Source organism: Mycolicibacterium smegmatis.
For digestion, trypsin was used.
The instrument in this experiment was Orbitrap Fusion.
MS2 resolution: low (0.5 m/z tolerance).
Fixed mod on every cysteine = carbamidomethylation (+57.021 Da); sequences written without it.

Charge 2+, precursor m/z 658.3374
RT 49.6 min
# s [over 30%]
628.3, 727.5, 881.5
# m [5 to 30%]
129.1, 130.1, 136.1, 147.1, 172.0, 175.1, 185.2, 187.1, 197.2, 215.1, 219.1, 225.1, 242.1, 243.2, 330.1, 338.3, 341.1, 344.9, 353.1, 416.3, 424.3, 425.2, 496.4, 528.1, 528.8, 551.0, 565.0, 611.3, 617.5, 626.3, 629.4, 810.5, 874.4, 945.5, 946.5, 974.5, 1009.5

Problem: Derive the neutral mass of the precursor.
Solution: From (m/z − 1.00728) × 2 we get 1314.660 Da.

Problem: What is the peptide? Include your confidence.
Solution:
1. ELQAM(ox)VPDLQR | near certain, 99%

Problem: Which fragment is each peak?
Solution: 175.1 [y1]; 215.1 [a2]; 225.1 [b2-18]; 243.2 [b2]; 353.1 [b3-18]; 416.3 [y3]; 424.3 [b4-18]; 628.3 [y5]; 629.4 [y5 isotope]; 727.5 [y6]; 874.4 [y7]; 945.5 [y8]; 946.5 [y8 isotope]

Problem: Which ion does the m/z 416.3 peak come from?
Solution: The peak at m/z 416.3 is the ion y3, which here means the last 3 residues (LQR), charge 1+.

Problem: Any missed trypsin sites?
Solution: Count: 0.

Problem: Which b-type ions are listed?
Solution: b2.

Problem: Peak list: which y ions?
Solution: y1, y3, y5, y6, y7 and y8.